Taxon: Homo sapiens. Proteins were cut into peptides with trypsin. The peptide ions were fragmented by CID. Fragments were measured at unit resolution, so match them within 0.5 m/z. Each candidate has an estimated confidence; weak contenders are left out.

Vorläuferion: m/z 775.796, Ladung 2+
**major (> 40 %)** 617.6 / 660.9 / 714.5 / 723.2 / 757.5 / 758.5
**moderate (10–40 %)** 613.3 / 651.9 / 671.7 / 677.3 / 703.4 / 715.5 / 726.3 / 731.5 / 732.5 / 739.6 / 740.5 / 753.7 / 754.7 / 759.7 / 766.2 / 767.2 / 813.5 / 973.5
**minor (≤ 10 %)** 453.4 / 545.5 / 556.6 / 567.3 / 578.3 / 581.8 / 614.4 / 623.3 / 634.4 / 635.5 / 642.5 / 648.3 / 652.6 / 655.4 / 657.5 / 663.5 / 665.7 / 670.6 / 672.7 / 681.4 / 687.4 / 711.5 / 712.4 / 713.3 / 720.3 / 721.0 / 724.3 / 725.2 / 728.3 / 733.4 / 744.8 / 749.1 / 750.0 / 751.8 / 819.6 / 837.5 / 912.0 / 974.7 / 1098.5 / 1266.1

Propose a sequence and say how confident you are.
- DDSPYC[Carbamidomethyl]VTC[Carbamidomethyl]YDR: high

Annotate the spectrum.
- y3, 453.4
- b5, 578.3
- y4, 613.3
- y4 isotope, 614.4
- y9++, 617.6
- y10++, 660.9
- y5, 714.5
- y5 isotope, 715.5
- b6-H2O, 720.3
- y6, 813.5
- b7, 837.5
- y7, 973.5
- b9, 1098.5